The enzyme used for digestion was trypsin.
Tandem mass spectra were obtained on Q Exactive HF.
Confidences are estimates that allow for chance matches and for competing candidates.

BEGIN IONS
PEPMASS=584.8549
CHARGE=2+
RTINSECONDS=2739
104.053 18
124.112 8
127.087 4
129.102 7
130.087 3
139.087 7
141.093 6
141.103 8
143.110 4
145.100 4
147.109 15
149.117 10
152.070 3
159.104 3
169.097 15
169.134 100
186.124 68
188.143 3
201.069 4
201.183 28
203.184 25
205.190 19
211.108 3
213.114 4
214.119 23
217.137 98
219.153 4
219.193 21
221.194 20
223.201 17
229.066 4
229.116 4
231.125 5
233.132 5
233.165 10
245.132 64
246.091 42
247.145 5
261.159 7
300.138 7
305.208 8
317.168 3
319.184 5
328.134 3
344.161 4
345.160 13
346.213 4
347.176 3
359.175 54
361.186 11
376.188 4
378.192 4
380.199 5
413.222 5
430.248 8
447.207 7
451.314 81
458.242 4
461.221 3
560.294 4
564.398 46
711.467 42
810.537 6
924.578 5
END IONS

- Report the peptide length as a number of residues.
  7 residues in total.

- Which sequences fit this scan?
  LMNVFLK[+304.2054]
Match probability: 95%

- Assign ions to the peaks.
  a2 (217.14); y1 (451.31); internal NV-CO (186.12); b2 (245.13); b3 (359.18); y2 (564.40); y3 (711.47); internal MN (246.09); internal NV (214.12); imm. M (104.05); internal MNV (345.16); internal NVF (361.19); internal FL-CO (233.17); a4 (430.25); internal FL (261.16); y4 (810.54); internal VF (247.15); y5 (924.58); b4 (458.24)